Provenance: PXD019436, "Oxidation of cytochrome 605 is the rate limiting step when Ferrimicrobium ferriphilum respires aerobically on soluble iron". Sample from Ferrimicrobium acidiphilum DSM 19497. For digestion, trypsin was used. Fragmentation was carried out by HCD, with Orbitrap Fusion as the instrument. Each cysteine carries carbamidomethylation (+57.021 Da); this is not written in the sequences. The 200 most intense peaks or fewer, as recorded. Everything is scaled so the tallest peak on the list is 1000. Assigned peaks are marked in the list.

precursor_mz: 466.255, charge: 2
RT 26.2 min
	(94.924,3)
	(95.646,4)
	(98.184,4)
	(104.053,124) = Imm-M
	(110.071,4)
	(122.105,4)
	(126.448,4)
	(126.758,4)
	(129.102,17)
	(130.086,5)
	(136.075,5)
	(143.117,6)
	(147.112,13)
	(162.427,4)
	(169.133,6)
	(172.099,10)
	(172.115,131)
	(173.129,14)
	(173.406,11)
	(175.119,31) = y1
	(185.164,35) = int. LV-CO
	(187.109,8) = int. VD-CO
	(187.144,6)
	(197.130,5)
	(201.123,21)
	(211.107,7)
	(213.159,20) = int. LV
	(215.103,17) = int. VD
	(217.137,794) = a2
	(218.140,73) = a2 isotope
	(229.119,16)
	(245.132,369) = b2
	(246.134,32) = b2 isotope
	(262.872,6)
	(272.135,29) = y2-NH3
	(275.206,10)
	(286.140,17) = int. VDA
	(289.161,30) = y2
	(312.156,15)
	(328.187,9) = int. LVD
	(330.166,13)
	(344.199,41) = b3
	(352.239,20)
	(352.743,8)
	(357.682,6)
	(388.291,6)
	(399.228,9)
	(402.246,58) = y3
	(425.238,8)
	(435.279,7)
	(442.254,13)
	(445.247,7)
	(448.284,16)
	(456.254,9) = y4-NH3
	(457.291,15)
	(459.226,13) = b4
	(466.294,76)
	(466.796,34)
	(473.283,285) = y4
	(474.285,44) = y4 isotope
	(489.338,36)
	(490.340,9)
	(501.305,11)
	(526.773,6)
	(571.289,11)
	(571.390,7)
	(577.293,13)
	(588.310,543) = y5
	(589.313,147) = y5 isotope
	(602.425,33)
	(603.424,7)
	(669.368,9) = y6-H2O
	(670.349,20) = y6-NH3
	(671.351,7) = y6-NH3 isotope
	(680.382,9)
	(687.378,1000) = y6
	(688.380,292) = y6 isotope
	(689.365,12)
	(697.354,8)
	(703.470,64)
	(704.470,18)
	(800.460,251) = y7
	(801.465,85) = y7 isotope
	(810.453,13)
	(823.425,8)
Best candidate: MLVDAINR
Probability correct: 99%
Not ruled out: nothing close
PTMs: none; Molecular formula: C39H70N12O12S; Calculated monoisotopic mass: 930.4957 Da; Matched intensity: 84%; Cleavages seen: 7 of 7; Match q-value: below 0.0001; Protein: RNA polymerase sigma-D factor (sigD, A0A0D8FVY2); Protein positions: 194-201; Taxon: Ferrimicrobium acidiphilum; Neutral mass: 930.495 Da